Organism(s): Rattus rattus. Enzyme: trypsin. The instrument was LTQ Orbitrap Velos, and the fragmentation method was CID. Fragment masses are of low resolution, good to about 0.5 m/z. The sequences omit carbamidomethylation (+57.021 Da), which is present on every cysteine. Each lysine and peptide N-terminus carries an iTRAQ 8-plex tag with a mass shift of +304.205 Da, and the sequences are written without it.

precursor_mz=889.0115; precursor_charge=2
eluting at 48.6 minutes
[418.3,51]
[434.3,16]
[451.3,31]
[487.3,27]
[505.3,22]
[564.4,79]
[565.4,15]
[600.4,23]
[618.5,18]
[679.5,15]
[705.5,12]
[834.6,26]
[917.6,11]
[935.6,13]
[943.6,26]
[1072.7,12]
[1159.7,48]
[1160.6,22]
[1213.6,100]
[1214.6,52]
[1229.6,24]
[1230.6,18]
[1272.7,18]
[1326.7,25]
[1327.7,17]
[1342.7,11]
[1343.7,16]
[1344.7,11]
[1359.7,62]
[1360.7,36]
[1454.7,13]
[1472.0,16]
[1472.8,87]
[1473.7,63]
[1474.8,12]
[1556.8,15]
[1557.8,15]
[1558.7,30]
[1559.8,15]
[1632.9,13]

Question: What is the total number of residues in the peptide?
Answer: Length: 10 residues.

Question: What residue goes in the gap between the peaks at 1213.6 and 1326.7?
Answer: The separation is 113.1, consistent with leucine or isoleucine (L/I) at residue mass 113.1.

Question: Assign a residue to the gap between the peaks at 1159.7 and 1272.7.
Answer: A residue mass of 113.1, that of leucine or isoleucine (L/I), matches the observed gap of 113.0.

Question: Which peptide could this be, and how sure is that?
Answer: LSISETYDLK
Confidence: confident
Also possible: nothing close

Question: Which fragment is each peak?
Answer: b1 (418.3); y1-NH3 (434.3); y1 (451.3); b2-H2O (487.3); b2 (505.3); y2 (564.4); y2 isotope (565.4); b3-H2O (600.4); b3 (618.5); y3 (679.5); b4 (705.5); b5 (834.6); b6-H2O (917.6); b6 (935.6); y5 (943.6); y6 (1072.7); y7 (1159.7); y7 isotope (1160.6); b8 (1213.6); b8 isotope (1214.6); y8 (1272.7); b9 (1326.7); b9 isotope (1327.7); y9-NH3 (1342.7); y9 (1359.7); y9 isotope (1360.7)

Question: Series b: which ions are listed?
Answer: b1, b2, b3, b4, b5, b6, b8 and b9.

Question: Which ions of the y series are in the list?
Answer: y1, y2, y3, y5, y6, y7, y8 and y9.